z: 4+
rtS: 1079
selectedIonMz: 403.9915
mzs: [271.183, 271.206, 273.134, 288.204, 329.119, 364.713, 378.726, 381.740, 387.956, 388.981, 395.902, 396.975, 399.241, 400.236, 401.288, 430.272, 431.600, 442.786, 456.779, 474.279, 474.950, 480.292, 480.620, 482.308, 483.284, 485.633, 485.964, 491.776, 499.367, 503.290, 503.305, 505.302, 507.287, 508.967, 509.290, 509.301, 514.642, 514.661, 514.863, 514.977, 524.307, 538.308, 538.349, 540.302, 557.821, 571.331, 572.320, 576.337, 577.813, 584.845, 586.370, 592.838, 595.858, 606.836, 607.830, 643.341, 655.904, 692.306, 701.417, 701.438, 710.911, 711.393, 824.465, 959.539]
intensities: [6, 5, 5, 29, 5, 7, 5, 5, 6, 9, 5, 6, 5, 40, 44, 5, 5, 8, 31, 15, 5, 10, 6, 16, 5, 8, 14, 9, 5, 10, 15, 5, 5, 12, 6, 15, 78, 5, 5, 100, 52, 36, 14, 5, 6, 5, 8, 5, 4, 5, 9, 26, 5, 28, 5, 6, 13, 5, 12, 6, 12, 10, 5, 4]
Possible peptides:
* ASQRSIRIYHLLR 99%
PTMs: none | Formula: C71H121N25O18 | Calculated mass: 1611.9321 Da | Precursor error: +2.9 ppm | Matched intensity: 56% | Backbone bonds with an ion: 9 of 12 | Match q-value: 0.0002 | Organism: Mus musculus | Order not fixed by the main ion series: Q3-I6
Fragment matches: 271.183: y2-NH3, 288.204: y2, 399.241: y6-NH3²⁺, 400.236: b7²⁺, 401.288: y3, 456.779: b8²⁺, 480.292: b12³⁺, 485.633: y11³⁺, 485.964: y11³⁺ iso1, 514.642: y12³⁺, 514.977: y12³⁺ iso1, 538.308: b9²⁺, 538.349: y4, 606.836: b10²⁺, 643.341: b6, 701.417: y5, 710.911: b12-H2O²⁺, 711.393: b12-NH3²⁺

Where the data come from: Derived from Mus musculus. Conditions of this sample: material: liver; extract: endogenous peptide extract. There was no protease digestion in this experiment. Acquired on timsTOF HT.